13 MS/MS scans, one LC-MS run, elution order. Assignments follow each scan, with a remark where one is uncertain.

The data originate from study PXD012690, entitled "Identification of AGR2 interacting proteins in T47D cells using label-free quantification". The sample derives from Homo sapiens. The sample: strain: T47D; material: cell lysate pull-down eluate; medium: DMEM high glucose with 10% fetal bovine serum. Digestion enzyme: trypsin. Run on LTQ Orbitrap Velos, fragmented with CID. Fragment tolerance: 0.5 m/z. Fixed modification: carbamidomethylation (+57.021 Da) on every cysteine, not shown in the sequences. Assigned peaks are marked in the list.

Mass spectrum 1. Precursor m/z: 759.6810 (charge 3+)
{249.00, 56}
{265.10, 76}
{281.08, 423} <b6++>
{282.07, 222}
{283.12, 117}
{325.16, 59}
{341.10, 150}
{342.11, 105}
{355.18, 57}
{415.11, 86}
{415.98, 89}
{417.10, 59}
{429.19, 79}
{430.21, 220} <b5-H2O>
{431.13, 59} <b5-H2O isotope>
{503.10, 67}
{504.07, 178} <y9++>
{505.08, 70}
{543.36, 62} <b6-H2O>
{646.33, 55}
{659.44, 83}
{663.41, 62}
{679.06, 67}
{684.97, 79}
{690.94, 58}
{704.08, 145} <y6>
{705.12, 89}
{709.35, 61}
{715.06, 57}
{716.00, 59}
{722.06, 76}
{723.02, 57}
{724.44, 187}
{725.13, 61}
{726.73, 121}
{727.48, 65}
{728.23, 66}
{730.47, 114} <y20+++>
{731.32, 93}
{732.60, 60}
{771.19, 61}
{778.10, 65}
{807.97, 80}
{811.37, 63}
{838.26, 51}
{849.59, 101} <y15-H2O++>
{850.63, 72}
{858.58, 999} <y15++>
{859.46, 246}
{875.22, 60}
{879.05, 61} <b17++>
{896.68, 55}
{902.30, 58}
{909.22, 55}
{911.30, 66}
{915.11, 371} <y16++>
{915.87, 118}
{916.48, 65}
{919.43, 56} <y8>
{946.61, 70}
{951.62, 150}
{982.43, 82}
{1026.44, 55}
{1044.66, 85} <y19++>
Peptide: STSTALPPREDDSSQSPNACR at M+1
Confidence: 90%
Taxon: Homo sapiens; Precursor neutral mass: 2276.021 Da (M+1 peak); Residues whose order the peaks leave open: S3-A5, P7-D12, S14-Q15, S16-P17, N18-R21

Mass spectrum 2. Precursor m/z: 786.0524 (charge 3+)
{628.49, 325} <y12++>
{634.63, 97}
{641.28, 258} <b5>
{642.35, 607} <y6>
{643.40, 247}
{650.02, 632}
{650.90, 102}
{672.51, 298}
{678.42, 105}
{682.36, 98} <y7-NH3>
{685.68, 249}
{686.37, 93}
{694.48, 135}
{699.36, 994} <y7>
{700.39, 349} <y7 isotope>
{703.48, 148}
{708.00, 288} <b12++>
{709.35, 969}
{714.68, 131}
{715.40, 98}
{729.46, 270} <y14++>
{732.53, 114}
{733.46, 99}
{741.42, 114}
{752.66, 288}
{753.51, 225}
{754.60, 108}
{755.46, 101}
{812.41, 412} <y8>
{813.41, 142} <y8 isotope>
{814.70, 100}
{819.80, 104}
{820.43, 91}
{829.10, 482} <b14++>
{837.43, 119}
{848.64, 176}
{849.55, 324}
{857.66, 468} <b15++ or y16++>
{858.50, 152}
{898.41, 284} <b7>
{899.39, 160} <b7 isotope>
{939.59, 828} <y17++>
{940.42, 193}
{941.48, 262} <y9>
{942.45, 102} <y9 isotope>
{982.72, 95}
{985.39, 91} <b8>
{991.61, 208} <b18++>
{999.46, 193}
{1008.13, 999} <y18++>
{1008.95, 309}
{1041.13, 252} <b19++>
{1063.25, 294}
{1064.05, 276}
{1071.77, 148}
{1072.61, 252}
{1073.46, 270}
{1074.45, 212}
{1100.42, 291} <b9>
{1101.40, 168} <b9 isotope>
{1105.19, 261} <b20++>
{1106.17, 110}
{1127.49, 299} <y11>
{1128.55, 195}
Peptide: VLQHYQESDKGEELGPGNVQK at M+1
Confidence: 85%
Taxon: Homo sapiens; Precursor neutral mass: 2355.135 Da (M+1 peak); Residues whose order the peaks leave open: V1-Q3, Q6-E7, G11-E12, P16-N18

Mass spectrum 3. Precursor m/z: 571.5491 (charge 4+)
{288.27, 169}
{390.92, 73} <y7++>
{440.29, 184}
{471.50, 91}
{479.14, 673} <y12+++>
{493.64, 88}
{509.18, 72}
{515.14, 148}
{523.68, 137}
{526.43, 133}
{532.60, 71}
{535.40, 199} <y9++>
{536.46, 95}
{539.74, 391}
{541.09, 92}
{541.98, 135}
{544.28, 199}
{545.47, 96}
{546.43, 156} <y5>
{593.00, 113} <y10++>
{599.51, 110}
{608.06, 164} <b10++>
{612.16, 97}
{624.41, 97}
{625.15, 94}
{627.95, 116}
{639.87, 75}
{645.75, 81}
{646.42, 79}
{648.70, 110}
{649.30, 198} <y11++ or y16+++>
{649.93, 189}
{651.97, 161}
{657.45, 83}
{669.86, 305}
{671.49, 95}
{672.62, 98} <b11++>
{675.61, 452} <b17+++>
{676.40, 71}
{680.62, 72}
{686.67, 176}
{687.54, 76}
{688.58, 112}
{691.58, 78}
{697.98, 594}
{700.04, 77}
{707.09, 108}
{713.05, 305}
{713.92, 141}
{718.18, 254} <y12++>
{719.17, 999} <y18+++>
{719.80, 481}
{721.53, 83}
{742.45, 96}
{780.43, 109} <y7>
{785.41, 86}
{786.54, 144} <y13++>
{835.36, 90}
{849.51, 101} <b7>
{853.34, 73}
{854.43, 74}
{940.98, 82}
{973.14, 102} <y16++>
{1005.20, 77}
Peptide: KPLM[Oxidation]IIHHLDECPHSQALK
Confidence: 99%
Taxon: Homo sapiens; Precursor neutral mass: 2282.167 Da; Residues whose order the peaks leave open: P2-L3, M4-I6, H8-L9, P13-H14, S15-A17, L18-K19

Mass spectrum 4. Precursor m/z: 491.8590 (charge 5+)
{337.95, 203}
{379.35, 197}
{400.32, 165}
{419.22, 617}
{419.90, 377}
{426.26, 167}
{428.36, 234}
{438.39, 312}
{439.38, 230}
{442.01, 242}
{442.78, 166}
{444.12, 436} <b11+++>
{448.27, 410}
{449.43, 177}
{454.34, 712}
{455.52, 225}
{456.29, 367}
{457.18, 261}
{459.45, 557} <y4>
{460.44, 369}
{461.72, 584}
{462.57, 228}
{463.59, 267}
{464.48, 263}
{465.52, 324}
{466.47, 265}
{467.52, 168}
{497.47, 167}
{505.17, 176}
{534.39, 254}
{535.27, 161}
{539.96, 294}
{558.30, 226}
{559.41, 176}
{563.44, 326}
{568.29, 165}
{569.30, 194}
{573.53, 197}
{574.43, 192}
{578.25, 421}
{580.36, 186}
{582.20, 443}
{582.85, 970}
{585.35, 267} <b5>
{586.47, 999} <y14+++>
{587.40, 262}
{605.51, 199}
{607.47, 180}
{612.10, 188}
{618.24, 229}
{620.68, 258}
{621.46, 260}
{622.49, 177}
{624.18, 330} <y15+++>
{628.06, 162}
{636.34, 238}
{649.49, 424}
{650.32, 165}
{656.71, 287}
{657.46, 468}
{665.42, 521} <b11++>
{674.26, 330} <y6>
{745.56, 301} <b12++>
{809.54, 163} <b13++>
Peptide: KPLM[Oxidation]VIHHLEDCQYSQALKK at M+1
Confidence: 98%
Taxon: Homo sapiens; Precursor neutral mass: 2454.259 Da (M+1 peak); Residues whose order the peaks leave open: K1-V5, H7-D11, S15-Q16, A17-K20

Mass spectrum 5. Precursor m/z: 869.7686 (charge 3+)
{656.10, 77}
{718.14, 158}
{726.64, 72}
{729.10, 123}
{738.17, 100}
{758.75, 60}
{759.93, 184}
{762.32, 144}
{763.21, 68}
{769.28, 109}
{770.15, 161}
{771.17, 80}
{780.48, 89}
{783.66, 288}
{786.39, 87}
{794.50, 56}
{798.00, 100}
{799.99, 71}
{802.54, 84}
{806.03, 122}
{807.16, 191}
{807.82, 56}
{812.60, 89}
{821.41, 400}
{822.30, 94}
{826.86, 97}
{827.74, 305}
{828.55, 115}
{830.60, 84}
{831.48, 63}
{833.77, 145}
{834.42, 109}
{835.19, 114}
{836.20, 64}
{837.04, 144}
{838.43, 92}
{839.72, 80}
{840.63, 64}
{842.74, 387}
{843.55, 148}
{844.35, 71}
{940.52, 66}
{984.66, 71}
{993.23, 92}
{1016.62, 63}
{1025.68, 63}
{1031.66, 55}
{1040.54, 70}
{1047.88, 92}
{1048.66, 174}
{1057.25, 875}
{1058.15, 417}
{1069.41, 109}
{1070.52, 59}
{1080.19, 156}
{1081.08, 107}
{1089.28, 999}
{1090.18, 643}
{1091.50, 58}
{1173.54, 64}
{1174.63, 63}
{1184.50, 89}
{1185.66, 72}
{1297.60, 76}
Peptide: no reliable match
Precursor neutral mass: 2606.284 Da

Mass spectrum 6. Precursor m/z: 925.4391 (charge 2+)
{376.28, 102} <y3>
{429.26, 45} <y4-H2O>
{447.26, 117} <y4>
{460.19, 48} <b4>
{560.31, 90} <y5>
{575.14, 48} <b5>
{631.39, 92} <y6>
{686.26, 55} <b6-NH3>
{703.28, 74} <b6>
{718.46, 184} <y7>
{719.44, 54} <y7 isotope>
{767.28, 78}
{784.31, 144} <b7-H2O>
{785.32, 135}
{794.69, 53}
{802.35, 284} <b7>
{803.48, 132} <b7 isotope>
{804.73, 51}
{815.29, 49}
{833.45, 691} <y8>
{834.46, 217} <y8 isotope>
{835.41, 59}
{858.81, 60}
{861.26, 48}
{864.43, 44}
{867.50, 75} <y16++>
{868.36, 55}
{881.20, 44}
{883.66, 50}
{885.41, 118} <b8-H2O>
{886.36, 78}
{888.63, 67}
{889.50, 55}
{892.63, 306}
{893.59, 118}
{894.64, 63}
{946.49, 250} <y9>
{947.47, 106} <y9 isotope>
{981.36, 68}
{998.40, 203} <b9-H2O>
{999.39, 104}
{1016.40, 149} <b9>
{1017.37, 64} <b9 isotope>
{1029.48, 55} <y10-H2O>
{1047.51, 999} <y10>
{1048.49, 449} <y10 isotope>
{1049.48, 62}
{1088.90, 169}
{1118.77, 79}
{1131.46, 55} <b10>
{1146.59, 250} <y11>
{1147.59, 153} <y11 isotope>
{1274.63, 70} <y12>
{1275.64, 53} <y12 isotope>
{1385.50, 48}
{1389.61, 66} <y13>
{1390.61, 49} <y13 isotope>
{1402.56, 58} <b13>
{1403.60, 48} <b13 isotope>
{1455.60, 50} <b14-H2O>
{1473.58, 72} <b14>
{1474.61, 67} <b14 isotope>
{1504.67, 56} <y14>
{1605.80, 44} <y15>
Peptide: DQTDDQVTIDSALATQK at M+1
Confidence: 90%
Taxon: Homo sapiens; Precursor neutral mass: 1848.864 Da (M+1 peak); Residues whose order the peaks leave open: T15-K17

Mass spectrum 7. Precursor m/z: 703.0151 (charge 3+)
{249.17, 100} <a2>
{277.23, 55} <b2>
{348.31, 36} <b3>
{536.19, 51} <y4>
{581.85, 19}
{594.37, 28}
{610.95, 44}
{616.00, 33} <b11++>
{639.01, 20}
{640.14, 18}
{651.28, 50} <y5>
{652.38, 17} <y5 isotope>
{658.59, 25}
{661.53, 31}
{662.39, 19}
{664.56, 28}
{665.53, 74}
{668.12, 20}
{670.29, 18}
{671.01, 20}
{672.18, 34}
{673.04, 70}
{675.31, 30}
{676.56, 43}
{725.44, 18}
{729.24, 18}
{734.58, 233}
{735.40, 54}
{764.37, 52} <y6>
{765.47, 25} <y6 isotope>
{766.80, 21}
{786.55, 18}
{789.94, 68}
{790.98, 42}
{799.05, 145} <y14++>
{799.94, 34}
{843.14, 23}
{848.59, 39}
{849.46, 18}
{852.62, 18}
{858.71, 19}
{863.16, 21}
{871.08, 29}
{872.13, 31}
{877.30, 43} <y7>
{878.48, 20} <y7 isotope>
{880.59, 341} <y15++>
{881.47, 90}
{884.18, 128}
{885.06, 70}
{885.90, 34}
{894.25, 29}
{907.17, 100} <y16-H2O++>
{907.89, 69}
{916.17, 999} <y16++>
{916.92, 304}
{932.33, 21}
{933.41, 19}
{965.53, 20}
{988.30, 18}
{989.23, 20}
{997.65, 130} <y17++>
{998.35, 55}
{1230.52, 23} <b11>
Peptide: LYAYEPADTALLLDNM[Oxidation]KK, carrying a sodium ion in place of a proton (+21.982 Da) at an undetermined site
Confidence: 90%
Taxon: Homo sapiens; Precursor neutral mass: 2106.023 Da

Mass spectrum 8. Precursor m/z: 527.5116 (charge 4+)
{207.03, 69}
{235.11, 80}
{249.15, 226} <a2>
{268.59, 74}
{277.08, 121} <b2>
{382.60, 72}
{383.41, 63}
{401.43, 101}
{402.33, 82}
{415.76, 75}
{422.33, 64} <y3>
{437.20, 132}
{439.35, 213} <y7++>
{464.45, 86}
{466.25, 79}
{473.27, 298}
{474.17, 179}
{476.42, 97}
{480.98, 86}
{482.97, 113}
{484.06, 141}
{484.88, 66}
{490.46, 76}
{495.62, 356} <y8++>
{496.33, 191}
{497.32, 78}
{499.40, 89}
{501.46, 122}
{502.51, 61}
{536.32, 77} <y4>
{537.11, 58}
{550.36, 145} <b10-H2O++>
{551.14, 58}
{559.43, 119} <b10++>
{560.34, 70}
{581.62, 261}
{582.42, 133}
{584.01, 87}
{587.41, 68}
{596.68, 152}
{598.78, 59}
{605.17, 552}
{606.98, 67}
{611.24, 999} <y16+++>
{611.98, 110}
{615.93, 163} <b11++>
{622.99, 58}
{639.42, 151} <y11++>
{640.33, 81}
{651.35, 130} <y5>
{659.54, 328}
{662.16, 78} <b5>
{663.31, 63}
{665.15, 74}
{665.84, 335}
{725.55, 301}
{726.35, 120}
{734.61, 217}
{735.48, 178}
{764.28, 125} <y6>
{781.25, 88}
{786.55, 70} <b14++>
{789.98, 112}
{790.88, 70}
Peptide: LYAYEPADTALLLDNM[Oxidation]KK and a sodium ion in place of a proton (+21.982 Da), position not fixed by the fragments
Confidence: 90%
Taxon: Homo sapiens; Precursor neutral mass: 2106.017 Da

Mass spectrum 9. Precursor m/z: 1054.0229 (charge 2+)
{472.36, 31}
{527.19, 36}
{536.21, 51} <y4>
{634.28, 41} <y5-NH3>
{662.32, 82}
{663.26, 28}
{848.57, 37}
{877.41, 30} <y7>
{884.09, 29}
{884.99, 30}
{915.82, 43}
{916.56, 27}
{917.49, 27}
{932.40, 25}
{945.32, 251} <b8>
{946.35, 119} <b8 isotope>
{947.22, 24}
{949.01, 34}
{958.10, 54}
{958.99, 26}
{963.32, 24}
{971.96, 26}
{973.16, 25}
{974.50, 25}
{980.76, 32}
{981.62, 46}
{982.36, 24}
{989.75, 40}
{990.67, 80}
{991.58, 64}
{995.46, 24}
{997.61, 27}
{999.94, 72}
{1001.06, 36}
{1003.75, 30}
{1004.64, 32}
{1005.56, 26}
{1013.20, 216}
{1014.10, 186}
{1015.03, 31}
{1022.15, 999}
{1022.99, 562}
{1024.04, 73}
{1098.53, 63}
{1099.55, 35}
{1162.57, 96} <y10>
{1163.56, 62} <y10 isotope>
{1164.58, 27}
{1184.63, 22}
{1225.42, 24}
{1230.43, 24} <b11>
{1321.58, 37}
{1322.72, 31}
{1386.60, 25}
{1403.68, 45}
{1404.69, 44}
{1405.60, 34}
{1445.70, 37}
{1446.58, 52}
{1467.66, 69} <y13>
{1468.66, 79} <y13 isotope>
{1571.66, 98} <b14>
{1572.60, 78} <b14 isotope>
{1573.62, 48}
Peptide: LYAYEPADTALLLDNM[Oxidation]KK, carrying a sodium ion in place of a proton (+21.982 Da) at an undetermined site
Confidence: 40%
Precursor neutral mass: 2106.031 Da

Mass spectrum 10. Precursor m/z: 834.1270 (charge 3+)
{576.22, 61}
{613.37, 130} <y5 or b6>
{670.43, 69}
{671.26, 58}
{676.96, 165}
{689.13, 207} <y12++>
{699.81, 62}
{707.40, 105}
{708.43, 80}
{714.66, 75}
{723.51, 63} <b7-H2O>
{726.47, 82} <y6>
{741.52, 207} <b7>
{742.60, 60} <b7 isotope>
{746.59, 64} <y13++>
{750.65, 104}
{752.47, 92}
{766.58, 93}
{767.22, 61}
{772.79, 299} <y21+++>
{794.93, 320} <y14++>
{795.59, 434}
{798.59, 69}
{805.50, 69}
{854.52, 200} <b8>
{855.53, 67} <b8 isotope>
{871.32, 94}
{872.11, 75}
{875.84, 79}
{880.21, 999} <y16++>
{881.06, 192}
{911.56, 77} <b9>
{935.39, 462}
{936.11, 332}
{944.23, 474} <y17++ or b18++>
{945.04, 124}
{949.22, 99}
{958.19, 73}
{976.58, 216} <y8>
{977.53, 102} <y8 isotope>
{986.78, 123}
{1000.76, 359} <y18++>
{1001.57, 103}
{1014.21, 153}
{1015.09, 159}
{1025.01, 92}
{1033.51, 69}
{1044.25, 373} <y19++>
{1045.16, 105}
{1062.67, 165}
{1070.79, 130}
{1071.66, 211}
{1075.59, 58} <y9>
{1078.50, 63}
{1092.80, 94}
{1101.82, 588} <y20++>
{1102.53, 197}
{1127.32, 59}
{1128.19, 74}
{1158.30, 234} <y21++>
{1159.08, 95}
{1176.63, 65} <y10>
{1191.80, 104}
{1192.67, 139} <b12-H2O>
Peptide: ALLDSLQLGPDSLTVHLIHEVTK at M+1
Confidence: 85%
Taxon: Homo sapiens; Precursor neutral mass: 2499.359 Da (M+1 peak); Residues whose order the peaks leave open: A1-L2, L6-Q7, S12-L13, H16-L17, I18-K23

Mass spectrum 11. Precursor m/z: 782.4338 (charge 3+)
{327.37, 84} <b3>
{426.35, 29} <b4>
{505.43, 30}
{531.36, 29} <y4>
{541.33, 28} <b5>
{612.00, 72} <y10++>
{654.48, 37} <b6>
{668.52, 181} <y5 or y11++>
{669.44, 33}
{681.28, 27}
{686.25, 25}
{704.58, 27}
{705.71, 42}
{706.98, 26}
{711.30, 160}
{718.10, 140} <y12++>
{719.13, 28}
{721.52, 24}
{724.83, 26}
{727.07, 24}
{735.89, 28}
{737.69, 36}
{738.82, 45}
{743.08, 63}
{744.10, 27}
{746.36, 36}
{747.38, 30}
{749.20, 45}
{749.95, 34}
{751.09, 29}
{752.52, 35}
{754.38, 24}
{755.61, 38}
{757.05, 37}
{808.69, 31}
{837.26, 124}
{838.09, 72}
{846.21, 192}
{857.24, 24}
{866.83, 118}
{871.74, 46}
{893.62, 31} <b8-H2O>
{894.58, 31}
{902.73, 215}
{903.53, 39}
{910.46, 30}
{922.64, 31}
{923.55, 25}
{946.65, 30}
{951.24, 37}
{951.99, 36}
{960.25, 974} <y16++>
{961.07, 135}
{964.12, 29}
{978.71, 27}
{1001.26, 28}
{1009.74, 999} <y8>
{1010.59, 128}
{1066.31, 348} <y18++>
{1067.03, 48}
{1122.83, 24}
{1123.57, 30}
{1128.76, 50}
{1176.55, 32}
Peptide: VNIVDLQQ[Deamidated]VINVDLIHIENR
Confidence: 20%
Other candidates: VNIVDLQQVINVDLIHIEN[Deamidated]R [20%]; VNIVDLQ[Deamidated]QVINVDLIHIENR [20%]; VNIVDLQQVINVDLIHIENR at M+1 [15%]
Precursor neutral mass: 2344.280 Da

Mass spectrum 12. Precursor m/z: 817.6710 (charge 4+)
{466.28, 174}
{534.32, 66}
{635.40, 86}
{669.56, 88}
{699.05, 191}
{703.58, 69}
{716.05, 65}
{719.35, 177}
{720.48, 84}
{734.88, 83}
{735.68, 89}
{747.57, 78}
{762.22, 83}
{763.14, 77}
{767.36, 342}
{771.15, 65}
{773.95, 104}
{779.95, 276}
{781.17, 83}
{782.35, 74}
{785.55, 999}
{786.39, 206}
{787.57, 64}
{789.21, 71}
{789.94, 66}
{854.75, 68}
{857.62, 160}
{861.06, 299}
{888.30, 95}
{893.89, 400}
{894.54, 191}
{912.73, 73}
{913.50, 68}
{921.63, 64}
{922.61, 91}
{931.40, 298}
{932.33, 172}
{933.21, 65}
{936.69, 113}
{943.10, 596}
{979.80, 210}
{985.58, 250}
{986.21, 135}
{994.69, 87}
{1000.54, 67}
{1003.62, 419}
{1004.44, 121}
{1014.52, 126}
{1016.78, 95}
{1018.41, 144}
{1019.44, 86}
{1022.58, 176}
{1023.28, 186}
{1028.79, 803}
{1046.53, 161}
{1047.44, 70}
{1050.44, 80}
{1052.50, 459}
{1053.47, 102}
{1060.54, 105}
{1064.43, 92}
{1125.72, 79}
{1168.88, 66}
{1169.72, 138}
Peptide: unassigned
Precursor neutral mass: 3266.655 Da

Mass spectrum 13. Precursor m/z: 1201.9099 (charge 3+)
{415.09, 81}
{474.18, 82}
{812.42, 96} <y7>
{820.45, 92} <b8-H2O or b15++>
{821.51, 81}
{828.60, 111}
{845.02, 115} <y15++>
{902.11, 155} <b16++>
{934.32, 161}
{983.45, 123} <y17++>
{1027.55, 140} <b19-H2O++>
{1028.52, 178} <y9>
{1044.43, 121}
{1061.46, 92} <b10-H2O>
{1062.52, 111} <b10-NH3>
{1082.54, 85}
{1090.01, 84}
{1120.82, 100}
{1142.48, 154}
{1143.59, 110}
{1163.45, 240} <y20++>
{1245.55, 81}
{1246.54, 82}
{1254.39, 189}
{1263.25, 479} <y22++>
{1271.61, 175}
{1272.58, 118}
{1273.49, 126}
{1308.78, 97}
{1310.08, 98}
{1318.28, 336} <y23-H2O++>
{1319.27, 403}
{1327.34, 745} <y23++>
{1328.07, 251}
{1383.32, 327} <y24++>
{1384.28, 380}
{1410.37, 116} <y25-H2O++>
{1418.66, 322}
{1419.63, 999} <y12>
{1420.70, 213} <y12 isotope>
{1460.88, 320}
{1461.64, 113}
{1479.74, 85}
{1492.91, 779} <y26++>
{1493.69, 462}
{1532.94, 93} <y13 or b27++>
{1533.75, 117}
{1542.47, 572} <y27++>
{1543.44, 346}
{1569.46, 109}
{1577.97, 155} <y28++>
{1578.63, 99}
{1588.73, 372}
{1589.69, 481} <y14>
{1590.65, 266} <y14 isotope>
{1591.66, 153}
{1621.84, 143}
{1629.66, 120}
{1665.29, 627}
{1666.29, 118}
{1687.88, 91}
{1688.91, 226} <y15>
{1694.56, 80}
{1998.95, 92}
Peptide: FQSSAVM[Oxidation]ALQEACEAYLVGLFEDTN[Deamidated]LCAIHAK
Confidence: 65%
Precursor neutral mass: 3602.708 Da